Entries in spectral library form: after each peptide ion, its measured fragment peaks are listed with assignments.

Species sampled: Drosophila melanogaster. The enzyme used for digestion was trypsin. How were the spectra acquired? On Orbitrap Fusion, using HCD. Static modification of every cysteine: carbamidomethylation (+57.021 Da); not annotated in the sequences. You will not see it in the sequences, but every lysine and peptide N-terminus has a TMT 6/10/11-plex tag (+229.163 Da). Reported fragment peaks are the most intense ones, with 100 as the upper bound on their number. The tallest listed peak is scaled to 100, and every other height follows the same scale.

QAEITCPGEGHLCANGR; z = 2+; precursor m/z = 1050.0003
110.071 20.4 = H immonium | 112.087 4.2 = R-NH3 immonium | 133.043 4.1 = C(cam) immonium | 158.092 4.7 = y(1)-NH3 |
164.748 3.0 | 167.093 7.3 | 173.149 6.0 | 175.119 12.3 = y(1) |
175.156 5.1 | 176.159 7.7 | 188.160 5.0 | 227.954 5.3 |
227.965 8.6 | 230.170 59.1 = intact tag | 232.140 7.1 = y(2) | 247.196 7.1 |
284.123 4.8 = internal-PGE | 308.171 4.1 = internal-GHL | 329.157 5.9 = y(3)-NH3 | 330.234 37.3 = a(1) |
346.183 5.4 = y(3) | 358.211 5.1 | 358.228 62.7 = b(1) | 401.270 10.9 = a(2) |
417.220 8.8 = y(4) | 429.265 34.8 = b(2) | 450.208 7.8 | 468.201 3.9 = internal-GHLC |
478.204 7.6 = internal-PGEGH | 486.243 3.1 | 501.178 3.1 | 522.190 3.4 |
530.313 24.9 = a(3) | 541.282 3.2 = b(3)-NH3 | 558.308 100.0 = b(3) | 563.293 7.8 |
577.251 10.6 = y(5) | 591.287 7.1 = internal-PGEGHL | 643.398 7.3 = a(4) | 653.283 5.4 |
671.392 27.9 = b(4) | 675.769 3.0 | 682.334 4.2 | 690.335 11.8 = y(6) |
691.342 14.3 | 705.339 15.2 = b(11)++ | 723.323 4.0 | 728.410 4.3 |
744.445 4.1 = a(5) | 747.879 7.5 | 751.319 5.7 | 754.429 5.8 = b(5)-H2O |
761.879 7.4 = b(12)++ | 772.441 26.2 = b(5) | 810.368 3.7 = y(7)-NH3 | 811.199 3.0 |
827.393 6.7 = y(7) | 841.460 3.3 | 864.970 3.2 | 867.389 6.2 = y(8)-NH3 |
884.414 42.8 = y(8) | 904.473 20.9 = a(6) | 914.458 6.9 = b(6)-H2O | 918.390 3.3 |
932.470 27.1 = b(6) | 936.398 3.2 | 972.049 3.4 | 993.415 3.4 |
1010.445 6.3 | 1011.436 4.9 | 1019.982 5.1 | 1040.996 6.5 = parent-H2O++ |
1041.488 14.1 = parent-NH3++ | 1070.478 10.5 = y(10) | 1086.542 6.1 = b(8) | 1107.495 4.1 |
1150.504 13.5 = y(11)-NH3 | 1167.530 56.9 = y(11) | 1187.597 4.4 = a(9) | 1215.589 13.6 = b(9) |
1272.606 19.8 = b(10) | 1310.538 3.9 = y(12)-NH3 | 1327.560 25.6 = y(12) | 1384.592 3.9 |
1409.658 4.8 = b(11) | 1410.591 4.3 = y(13)-H2O | 1411.578 5.3 = y(13)-NH3 | 1428.610 41.3 = y(13) |
1491.474 4.1 | 1524.662 3.3 = y(14)-NH3 | 1541.694 28.5 = y(14) | 1670.731 15.7 = y(15) |
1741.768 26.9 = y(16) | 1854.200 3.6 | 1869.829 6.5 | 1898.848 3.8 |
1923.847 8.6 | 1926.843 3.8 | 1940.867 37.2 | 1944.874 16.7
Posterior probability: 99%

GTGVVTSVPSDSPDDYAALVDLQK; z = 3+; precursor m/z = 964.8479
120.081 7.1 | 136.075 32.7 = Y immonium | 143.118 26.0 | 153.066 4.3 |
157.097 8.4 = internal-GV | 157.133 4.6 = internal-AL-CO | 167.081 3.9 = internal-PS-H2O | 169.097 4.5 |
171.113 4.4 | 175.119 5.4 | 181.097 11.3 | 185.092 8.5 = internal-PS |
185.128 5.0 = internal-AL | 188.139 6.6 | 199.108 5.0 | 201.123 4.1 = internal-VT |
213.087 11.3 = internal-PD | 226.118 5.8 | 227.958 7.9 | 230.169 57.6 = intact tag |
235.107 5.9 = internal-YA | 240.134 8.3 | 282.108 11.5 = internal-PSD-H2O | 300.118 19.2 = internal-PSD |
328.113 46.6 = internal-PDD | 328.186 5.9 = internal-LVD | 331.143 5.9 | 359.156 5.3 |
361.187 4.2 | 363.721 4.9 | 369.141 9.9 | 376.275 72.2 = y(1) |
377.238 7.8 | 387.150 22.0 = internal-PSDS | 388.238 6.7 = b(2) | 389.181 3.9 |
398.231 10.9 | 399.223 4.0 = internal-ALVD | 407.237 7.3 | 415.145 11.3 = internal-DSPD |
445.171 4.1 | 445.260 11.6 = b(3) | 463.181 14.3 | 486.323 4.6 = y(2)-H2O |
487.307 11.4 = y(2)-NH3 | 491.178 7.1 = internal-PDDY | 504.334 46.8 = y(2) | 505.315 3.9 |
512.162 3.8 | 516.334 19.3 = a(4) | 534.221 6.1 | 544.329 73.3 = b(4) |
562.214 12.3 = internal-PDDYA | 578.208 3.9 | 581.221 4.7 | 599.229 9.4 = internal-PSDSPD |
615.402 7.8 = a(5) | 617.418 60.3 = y(3) | 633.251 7.6 = internal-PDDYAA | 643.397 53.8 = b(5) |
649.245 5.9 | 668.251 6.1 | 696.246 10.8 | 700.417 4.3 |
714.257 33.0 | 719.450 8.1 | 726.435 7.6 = b(6)-H2O | 732.444 82.8 = y(4) |
734.391 4.9 | 744.444 36.4 = b(6) | 787.452 4.3 | 795.453 8.0 |
803.481 12.3 = a(7) | 813.465 58.8 = b(7)-H2O | 831.475 62.3 = b(7) | 831.520 33.5 = y(5) |
849.323 9.2 | 859.309 3.8 | 877.320 15.5 | 884.539 8.4 |
902.550 30.2 = a(8) | 912.534 60.8 = b(8)-H2O | 930.346 5.4 | 930.545 100.0 = b(8) |
944.596 37.2 = y(6) | 948.356 13.8 | 1015.633 29.9 = y(7) | 1019.397 6.5 |
1047.631 4.5 | 1086.671 20.1 = y(8) | 1114.630 4.6 = b(10) | 1131.518 3.8 |
1178.671 3.9 | 1195.525 5.9 | 1229.656 15.1 = b(11) | 1249.732 6.0 = y(9) |
1316.688 15.7 = b(12) | 1552.682 5.0 | 1567.855 4.2 | 1770.783 5.4
Posterior probability: 99%

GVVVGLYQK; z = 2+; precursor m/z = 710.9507
110.071 11.9 | 120.081 8.1 | 132.021 3.0 | 133.060 3.4 |
136.076 12.5 = Y immonium | 141.102 3.5 | 143.118 4.3 | 144.283 2.6 |
157.375 3.3 | 173.007 3.0 | 175.119 4.6 | 176.159 6.2 |
186.153 3.7 | 188.160 3.5 | 197.029 3.0 | 201.123 3.8 |
218.149 3.6 | 227.956 13.9 | 227.966 9.4 | 230.170 100.0 = intact tag |
259.196 5.1 = a(1) | 287.191 37.6 = b(1) | 299.208 3.6 | 313.244 4.5 |
341.061 3.4 | 343.255 6.0 | 358.265 35.1 = a(2) | 372.280 7.2 |
376.275 36.1 = y(1) | 386.259 54.6 = b(2) | 400.276 13.4 | 425.190 3.1 |
457.334 8.5 = a(3) | 471.350 5.2 | 485.328 47.0 = b(3) | 487.308 5.7 = y(2)-NH3 |
499.345 12.5 | 504.334 27.5 = y(2) | 556.400 6.2 = a(4) | 584.398 27.8 = b(4) |
598.412 8.3 | 641.418 33.8 = b(5) | 667.397 32.9 = y(3) | 688.436 3.5 |
696.843 3.1 | 702.438 5.2 = parent-NH3++ | 726.506 9.6 = a(6) | 750.377 3.9 |
754.502 36.3 = b(6) | 780.482 8.5 = y(4) | 817.496 4.0 | 823.488 11.0 |
837.501 32.7 = y(5) | 889.572 7.3 = a(7) | 906.893 3.3 | 917.563 16.0 = b(7) |
922.557 7.4 | 934.591 3.6 | 936.570 26.7 = y(6) | 1013.898 3.7 |
1032.705 3.3 | 1035.641 16.3 = y(7) | 1045.625 5.5 = b(8) | 1141.533 4.1 |
1191.729 11.6 | 1262.766 44.6 | 1265.778 10.7 | 1266.771 19.6
Posterior probability: 99%

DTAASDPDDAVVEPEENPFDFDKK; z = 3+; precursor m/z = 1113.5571
110.071 25.3 | 111.257 4.0 | 114.596 4.3 | 120.080 4.1 = F immonium |
122.987 3.9 | 136.076 20.3 | 138.055 7.2 | 153.233 4.2 |
156.077 31.5 | 175.119 14.1 | 199.108 9.1 = internal-EP-CO | 211.143 5.5 |
213.087 8.1 = internal-DP | 227.103 15.1 = internal-EP | 227.957 22.1 | 227.967 6.4 |
228.691 3.8 | 230.170 40.6 = intact tag | 235.119 17.0 | 248.181 6.5 |
253.129 25.5 | 259.092 4.4 = internal-EE | 284.919 4.0 | 286.139 5.6 = internal-DAV |
288.203 13.8 | 317.203 5.8 = a(1) | 328.113 35.0 = internal-DPD | 345.197 6.3 = b(1) |
356.145 16.1 = internal-EPE | 367.270 13.7 = y(2)++ | 376.275 14.4 = y(1) | 399.151 17.6 = internal-PDDA |
430.286 4.3 | 443.141 10.3 = internal-DPDD | 465.210 4.7 | 470.188 5.2 = internal-PEEN |
473.329 20.8 | 498.219 9.9 = internal-PDDAV | 498.319 15.1 = y(4)++ | 517.281 12.3 = b(3) |
517.314 4.9 | 524.584 4.1 | 550.240 4.4 | 585.759 5.0 |
588.319 18.9 = b(4) | 594.766 7.7 | 626.368 4.5 | 628.832 4.2 |
641.753 4.6 | 675.352 12.9 = b(5) | 677.893 23.0 = y(7)++ | 689.329 4.5 |
705.320 6.1 | 729.788 4.8 | 733.531 19.3 = y(2) | 734.913 9.0 = y(8)++ |
772.367 7.5 = b(6)-H2O | 789.370 4.4 | 790.378 100.0 = b(6) | 797.507 9.0 |
799.438 4.7 = y(9)++ | 824.420 4.8 | 848.557 6.5 = y(3) | 912.482 19.6 = y(11)++ |
932.484 6.1 | 967.997 4.7 = y(12)-H2O++ | 969.428 4.7 | 995.630 11.5 = y(4) |
1002.456 7.8 = b(8) | 1049.484 7.8 | 1050.489 8.2 | 1068.498 9.9 |
1110.657 8.2 = y(5) | 1117.485 22.5 = b(9) | 1172.609 4.4 | 1188.518 19.5 = b(10) |
1287.589 15.3 = b(11) | 1354.773 21.3 = y(7) | 1386.656 6.8 = b(12) | 1508.937 6.5 |
1593.681 5.1 | 1610.729 7.1 | 1796.828 7.6 | 1823.945 13.0 = y(11) |
2667.804 5.6 | 2906.803 4.8 | 3355.083 13.7
Posterior probability: 99%

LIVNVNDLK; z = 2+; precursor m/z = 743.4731
110.071 4.8 | 116.677 1.6 | 117.908 1.8 | 120.081 4.3 |
120.612 1.7 | 136.076 2.5 | 166.034 1.7 | 169.133 3.1 |
173.149 4.1 | 175.119 5.6 | 175.156 3.9 | 176.159 7.2 |
186.153 2.8 | 187.953 1.7 | 188.159 5.3 | 197.128 4.9 |
214.118 6.1 = internal-VN | 227.958 8.2 | 229.167 4.0 | 230.170 100.0 = intact tag |
274.187 1.7 | 310.211 2.0 | 313.243 2.6 | 315.259 33.2 = a(1) |
327.202 3.6 = internal-IVN | 339.037 1.7 | 343.254 68.7 = b(1) | 358.228 2.1 |
376.275 26.1 = y(1) | 414.291 6.5 | 428.343 11.1 = a(2) | 434.224 3.1 |
443.187 2.0 = internal-NVND | 456.338 54.2 = b(2) | 457.333 2.6 | 489.359 43.6 = y(2) |
493.881 2.0 | 499.344 2.2 | 527.411 4.2 = a(3) | 529.318 53.3 |
555.406 23.9 = b(3) | 586.314 2.0 | 604.387 10.2 = y(3) | 614.408 4.8 |
641.455 2.5 = a(4) | 642.402 31.2 | 669.449 29.5 = b(4) | 671.429 2.0 |
688.340 1.8 | 699.422 8.1 | 713.855 1.9 | 715.455 6.8 |
718.431 20.4 = y(4) | 725.436 2.5 | 734.960 7.2 = parent-NH3++ | 740.523 5.1 = a(5) |
768.517 10.4 = b(5) | 800.464 2.5 = y(5)-NH3 | 817.496 10.2 = y(5) | 874.459 1.8 |
882.564 5.3 = b(6) | 887.415 2.1 | 914.515 6.4 = y(6)-NH3 | 931.539 20.5 = y(6) |
942.508 3.1 | 980.564 2.8 = b(7)-NH3 | 997.586 28.3 = b(7) | 1013.580 2.8 = y(7)-NH3 |
1030.608 22.5 = y(7) | 1110.669 5.5 = b(8) | 1126.661 2.5 = y(8)-NH3 | 1128.685 2.8 |
1129.668 2.3 | 1143.689 10.1 = y(8) | 1239.748 3.7 | 1256.774 4.6 |
1310.783 5.2 | 1327.819 17.2 | 1328.816 17.5 | 1330.823 5.6 |
1331.823 9.1 | 1491.507 1.8
Posterior probability: 99%